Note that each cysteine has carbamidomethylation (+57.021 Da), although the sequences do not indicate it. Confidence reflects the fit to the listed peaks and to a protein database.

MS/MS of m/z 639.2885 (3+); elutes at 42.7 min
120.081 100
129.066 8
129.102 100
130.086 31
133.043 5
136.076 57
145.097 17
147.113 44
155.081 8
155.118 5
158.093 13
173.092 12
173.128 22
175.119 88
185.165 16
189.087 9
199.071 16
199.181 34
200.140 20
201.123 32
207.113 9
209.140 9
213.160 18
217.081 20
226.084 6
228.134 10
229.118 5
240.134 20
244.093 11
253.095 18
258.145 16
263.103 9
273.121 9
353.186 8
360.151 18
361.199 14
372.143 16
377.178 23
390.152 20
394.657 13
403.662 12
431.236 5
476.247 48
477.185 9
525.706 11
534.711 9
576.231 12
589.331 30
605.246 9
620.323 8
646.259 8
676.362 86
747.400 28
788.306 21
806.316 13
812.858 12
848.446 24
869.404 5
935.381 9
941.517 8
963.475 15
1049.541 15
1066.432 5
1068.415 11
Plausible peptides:
  DHHSQGGSFDTASLVSDR [99%]
Theoretical neutral mass: 1914.8456 Da | Intensity explained: 64% | Bond coverage: 14 of 17 | Taxon: Treponema denticola | Precursor neutral mass: 1914.844 Da | Order not shown by the fragments: D1-H2, S16-D17
Peak labels: 120.081 -> Imm-F, 145.097 -> int. TA-CO, 155.081 -> int. TA-H2O, 158.093 -> y1-NH3, 173.092 -> int. TA, 173.128 -> int. SL-CO, 175.119 -> y1, 185.165 -> int. LV-CO, 189.087 -> int. DT-CO, 199.071 -> int. DT-H2O, 201.123 -> int. SL, 213.160 -> int. LV, 217.081 -> int. DT, 253.095 -> b2, 263.103 -> int. FD, 273.121 -> y2-NH3, 360.151 -> b7++, 372.143 -> b3-H2O, 377.178 -> y3, 390.152 -> b3, 394.657 -> b8-H2O++, 403.662 -> b8++, 476.247 -> y4, 477.185 -> b4, 525.706 -> b10-H2O++, 534.711 -> b10++, 576.231 -> b11-H2O++, 589.331 -> y5, 605.246 -> b5, 676.362 -> y6, 747.400 -> y7, 788.306 -> b8-H2O, 806.316 -> b8, 848.446 -> y8, 935.381 -> b9-H2O, 963.475 -> y9, 1068.415 -> b10

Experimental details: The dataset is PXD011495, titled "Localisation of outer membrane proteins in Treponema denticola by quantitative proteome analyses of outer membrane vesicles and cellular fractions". The analysed material came from Treponema denticola ATCC 35405. Sample conditions: strain: ATCC 35405. Protease for the digest: trypsin. Mass spectrometer: Q Exactive.